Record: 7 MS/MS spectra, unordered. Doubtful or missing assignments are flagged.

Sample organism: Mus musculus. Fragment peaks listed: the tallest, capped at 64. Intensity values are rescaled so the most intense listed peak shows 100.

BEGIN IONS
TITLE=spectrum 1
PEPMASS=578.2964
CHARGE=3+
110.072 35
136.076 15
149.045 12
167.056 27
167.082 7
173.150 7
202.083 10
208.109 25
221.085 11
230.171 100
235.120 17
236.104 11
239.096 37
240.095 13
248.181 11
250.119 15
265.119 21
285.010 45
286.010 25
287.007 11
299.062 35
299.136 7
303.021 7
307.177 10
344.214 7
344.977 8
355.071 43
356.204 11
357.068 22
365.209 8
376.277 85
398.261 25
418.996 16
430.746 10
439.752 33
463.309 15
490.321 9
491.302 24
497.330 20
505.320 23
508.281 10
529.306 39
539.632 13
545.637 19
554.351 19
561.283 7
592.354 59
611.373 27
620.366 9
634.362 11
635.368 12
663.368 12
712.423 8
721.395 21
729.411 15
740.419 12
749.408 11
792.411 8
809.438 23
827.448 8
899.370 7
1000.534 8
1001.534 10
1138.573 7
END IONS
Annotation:
- 230.17: cleaved tag
- 376.28: y1+
- 592.35: y3+
- 110.07: immonium H
- 611.37: b5+
- 398.26: b2+
- 491.30: y2+
- 809.44: b7-H3PO4+
- 497.33: b3+
- 545.64: precursor-H3PO4+++
- 554.35: b4+
- 729.41: y4+
- 740.42: b6+
- 356.20: y4-H2O++
- 365.21: y4++
- 712.42: a6+
- 1138.57: y9-H3PO4+
Rank 1: (+229.16)-PAVGGES(+79.97)PHTDK(+229.16) [very strong, 99%]
Elemental formula: C66[13C]8H120N17[15N]2O26P
Cleavages seen: 9 of 11

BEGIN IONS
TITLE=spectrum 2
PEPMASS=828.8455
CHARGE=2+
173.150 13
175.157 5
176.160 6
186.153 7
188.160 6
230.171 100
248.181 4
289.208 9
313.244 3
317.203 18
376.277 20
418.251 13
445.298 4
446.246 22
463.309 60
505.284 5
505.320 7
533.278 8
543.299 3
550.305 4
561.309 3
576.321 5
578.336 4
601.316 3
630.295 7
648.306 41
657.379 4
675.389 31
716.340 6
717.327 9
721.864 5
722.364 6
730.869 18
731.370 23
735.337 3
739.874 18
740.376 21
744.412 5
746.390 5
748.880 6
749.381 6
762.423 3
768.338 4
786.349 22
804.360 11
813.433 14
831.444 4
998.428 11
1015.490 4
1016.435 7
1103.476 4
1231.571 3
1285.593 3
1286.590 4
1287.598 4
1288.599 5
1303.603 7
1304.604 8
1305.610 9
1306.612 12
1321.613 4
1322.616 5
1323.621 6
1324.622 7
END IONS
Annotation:
- 230.17: cleaved tag
- 463.31: y2+
- 648.31: b4+
- 675.39: y4+
- 446.25: b2+
- 376.28: y1+
- 317.20: b1+
- 418.25: a2+
- 289.21: a1+
- 717.33: b5-H3PO4+
- 533.28: b3+
- 630.30: b4-H2O+
- 744.41: y5-H3PO4+
- 505.28: a3+
- 578.34: y3+
- 445.30: y2-H2O+
- 657.38: y4-H2O+
- 561.31: y3-NH3+
Rank 1: (+229.16)-SESDS(+79.97)S(+79.97)PDSK(+229.16) [strong, 95%]
Elemental formula: C55[13C]8H105N13[15N]2O32P2
Cleavages seen: 8 of 9

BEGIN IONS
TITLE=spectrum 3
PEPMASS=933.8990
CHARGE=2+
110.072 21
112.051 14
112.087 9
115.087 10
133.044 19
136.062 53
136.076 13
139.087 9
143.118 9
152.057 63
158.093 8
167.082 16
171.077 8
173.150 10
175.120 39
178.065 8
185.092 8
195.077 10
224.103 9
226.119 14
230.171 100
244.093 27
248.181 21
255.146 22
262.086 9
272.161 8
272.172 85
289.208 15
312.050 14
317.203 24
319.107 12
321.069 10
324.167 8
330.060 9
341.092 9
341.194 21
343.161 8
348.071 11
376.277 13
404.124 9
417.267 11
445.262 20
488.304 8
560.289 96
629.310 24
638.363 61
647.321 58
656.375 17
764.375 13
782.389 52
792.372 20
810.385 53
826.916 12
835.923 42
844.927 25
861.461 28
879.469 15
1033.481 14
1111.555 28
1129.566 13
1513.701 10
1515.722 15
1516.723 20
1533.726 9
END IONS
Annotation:
- 230.17: cleaved tag
- 560.29: b3+
- 272.17: y2+
- 638.36: y6-H3PO4+
- 647.32: b4+
- 810.39: b5+
- 782.39: a5+
- 175.12: y1+
- 244.09: internal QD
- 317.20: b1+
- 629.31: b4-H2O+
- 255.15: y2-NH3+
- 341.19: y3-H3PO4+
- 445.26: b2+
- 792.37: b5-H2O+
- 167.08: internal PS-H2O
- 289.21: a1+
- 1033.48: b8-H3PO4+
- 136.08: immonium Y
- 417.27: a2+
- 112.09: immonium R-NH3
- 158.09: y1-NH3+
- 185.09: internal PS
Rank 1: (+229.16)-SQDSYPGS(+79.97)PSLS(+79.97)PR [strong, 95%]
Elemental formula: C70[13C]4H118N19[15N]O32P2
Cleavages seen: 7 of 13

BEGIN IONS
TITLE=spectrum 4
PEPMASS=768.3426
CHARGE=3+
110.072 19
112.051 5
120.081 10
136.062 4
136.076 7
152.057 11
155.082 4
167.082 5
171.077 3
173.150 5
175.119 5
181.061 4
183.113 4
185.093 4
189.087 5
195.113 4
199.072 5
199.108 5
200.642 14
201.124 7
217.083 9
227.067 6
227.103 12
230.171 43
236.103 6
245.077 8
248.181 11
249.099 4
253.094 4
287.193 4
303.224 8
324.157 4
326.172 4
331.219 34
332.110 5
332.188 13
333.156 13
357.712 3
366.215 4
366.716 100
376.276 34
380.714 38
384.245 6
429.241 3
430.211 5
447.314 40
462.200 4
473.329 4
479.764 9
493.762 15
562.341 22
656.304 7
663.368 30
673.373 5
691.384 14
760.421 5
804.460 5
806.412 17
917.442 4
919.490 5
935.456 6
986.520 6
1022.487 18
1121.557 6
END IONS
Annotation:
- 230.17: cleaved tag
- 447.31: y2+
- 331.22: b1+
- 376.28: y1+
- 562.34: y3+
- 1022.49: y7+
- 806.41: y5+
- 691.38: y4+
- 303.22: a1+
- 1121.56: y8+
- 935.46: y6+
- 673.37: y4-H2O+
- 332.11: internal SED
- 324.16: internal PPE
- 326.17: internal PEV
- 917.44: y6-H2O+
Rank 1: (+229.16)-TPPS(+79.97)S(+79.97)PPEVSEDEDAK(+229.16) [very strong, 98%]
Elemental formula: C86[13C]8H151N19[15N]2O41P2
Cleavages seen: 9 of 15

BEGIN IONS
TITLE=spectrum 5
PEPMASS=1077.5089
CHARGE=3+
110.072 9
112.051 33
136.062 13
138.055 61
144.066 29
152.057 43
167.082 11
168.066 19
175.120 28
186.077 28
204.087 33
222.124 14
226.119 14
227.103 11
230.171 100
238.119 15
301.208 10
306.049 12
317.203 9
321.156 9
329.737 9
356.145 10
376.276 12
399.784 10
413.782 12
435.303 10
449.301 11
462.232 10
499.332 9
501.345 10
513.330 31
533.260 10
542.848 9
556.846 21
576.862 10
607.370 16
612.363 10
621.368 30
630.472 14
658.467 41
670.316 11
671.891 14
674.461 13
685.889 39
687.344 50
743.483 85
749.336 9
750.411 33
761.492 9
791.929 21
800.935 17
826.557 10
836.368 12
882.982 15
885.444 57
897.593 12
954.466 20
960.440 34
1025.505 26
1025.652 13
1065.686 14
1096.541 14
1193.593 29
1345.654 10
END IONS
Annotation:
- 230.17: cleaved tag
- 885.44: y8+
- 687.34: y6+
- 658.47: b2+
- 685.89: b9++
- 750.41: b10++
- 513.33: b6++
- 621.37: b8++
- 1193.59: y12-H3PO4+
- 175.12: y1+
- 1025.51: y10-H3PO4+
- 556.85: b7++
- 791.93: b11-H2O++
- 954.47: y9-H3PO4+
- 800.94: b11++
- 630.47: a2+
- 226.12: internal PQ
- 1096.54: y11-H3PO4+
- 1025.65: b6+
- 897.59: b5+
- 413.78: b4++
- 670.32: y6-NH3+
- 449.30: b5++
- 462.23: y4+
- 301.21: b1+
- 826.56: b4+
- 612.36: b8-H2O++
- 329.74: b2++
Rank 1: (+229.16)-AK(+229.16)PAAQSEEETATS(+79.97)PAAS(+79.97)PTPQSAER [moderate, 75%]; (+229.16)-AK(+229.16)PAAQSEEET(+79.97)ATSPAAS(+79.97)PTPQSAER [very weak, 10%]; (+229.16)-AK(+229.16)PAAQSEEETAT(+79.97)SPAAS(+79.97)PTPQSAER [very weak, 10%]

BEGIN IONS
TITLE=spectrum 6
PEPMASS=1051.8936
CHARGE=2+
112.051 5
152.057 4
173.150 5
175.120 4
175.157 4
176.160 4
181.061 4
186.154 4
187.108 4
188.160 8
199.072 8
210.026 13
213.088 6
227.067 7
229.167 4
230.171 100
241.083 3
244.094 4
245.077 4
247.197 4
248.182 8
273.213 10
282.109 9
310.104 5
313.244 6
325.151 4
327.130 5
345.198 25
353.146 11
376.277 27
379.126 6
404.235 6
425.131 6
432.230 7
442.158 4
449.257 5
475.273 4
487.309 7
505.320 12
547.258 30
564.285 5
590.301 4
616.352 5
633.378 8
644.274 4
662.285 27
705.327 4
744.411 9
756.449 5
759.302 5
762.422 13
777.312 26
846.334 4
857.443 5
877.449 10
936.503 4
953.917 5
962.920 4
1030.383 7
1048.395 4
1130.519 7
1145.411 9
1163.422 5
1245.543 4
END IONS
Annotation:
- 230.17: cleaved tag
- 547.26: b3+
- 376.28: y1+
- 662.29: b4+
- 777.31: b5+
- 345.20: b1+
- 762.42: y4+
- 505.32: y2+
- 877.45: y5+
- 744.41: y4-H2O+
- 633.38: y3+
- 432.23: b2+
- 487.31: y2-H2O+
- 404.24: a2+
- 616.35: y3-NH3+
- 759.30: b5-H2O+
- 846.33: b6-H3PO4+
- 644.27: b4-H2O+
Rank 1: (+229.16)-DSDDDS(+79.97)S(+79.97)DDEQEK(+229.16) [very strong, 99%]
Elemental formula: C70[13C]8H123N17[15N]2O44P2
Cleavages seen: 10 of 12

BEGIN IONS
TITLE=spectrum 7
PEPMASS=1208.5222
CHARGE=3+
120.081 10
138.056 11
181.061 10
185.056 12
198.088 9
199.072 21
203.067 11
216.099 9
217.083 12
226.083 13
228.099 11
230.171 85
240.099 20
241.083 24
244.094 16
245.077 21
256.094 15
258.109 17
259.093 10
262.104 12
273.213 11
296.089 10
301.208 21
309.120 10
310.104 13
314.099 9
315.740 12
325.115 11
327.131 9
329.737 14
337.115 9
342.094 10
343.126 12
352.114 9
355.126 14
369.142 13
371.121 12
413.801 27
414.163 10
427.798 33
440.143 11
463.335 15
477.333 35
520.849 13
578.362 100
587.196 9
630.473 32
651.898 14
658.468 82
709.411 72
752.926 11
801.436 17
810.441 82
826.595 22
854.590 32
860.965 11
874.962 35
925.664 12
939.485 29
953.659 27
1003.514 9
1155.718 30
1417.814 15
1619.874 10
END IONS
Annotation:
- 578.36: b7++
- 230.17: cleaved tag
- 810.44: b11++
- 658.47: b2+
- 709.41: b9++
- 874.96: b12++
- 477.33: b5++
- 427.80: b4++
- 854.59: b4+
- 630.47: a2+
- 1155.72: b7+
- 939.49: b13++
- 953.66: b5+
- 241.08: internal EE-H2O
- 826.60: a4+
- 199.07: internal TD-H2O
- 245.08: y2-NH3+
- 301.21: b1+
- 240.10: internal EQ-H2O
- 801.44: b11-H2O++
- 258.11: internal EQ
- 244.09: y2-H2O+
- 1417.81: b9+
- 651.90: b8++
- 329.74: b2++
- 520.85: b6++
- 185.06: internal SD-H2O
- 925.66: a5+
- 217.08: internal TD
- 262.10: y2+
- 203.07: internal SD
- 273.21: a1+
- 752.93: b10++
- 259.09: internal EE
- 120.08: immonium F
- 1619.87: b11+
- 216.10: internal ASG
- 198.09: internal ASG-H2O
- 1003.51: b14++
Rank 1: (+229.16)-AK(+229.16)PVVSDFDSDEEQEENEQS(+79.97)EASGTDNE [weak, 40%]; (+229.16)-AK(+229.16)PVVSDFDSDEEQEENEQSEAS(+79.97)GTDNE [weak, 40%]; (+229.16)-AK(+229.16)PVVSDFDSDEEQEENEQSEASGT(+79.97)DNE [very weak, 15%]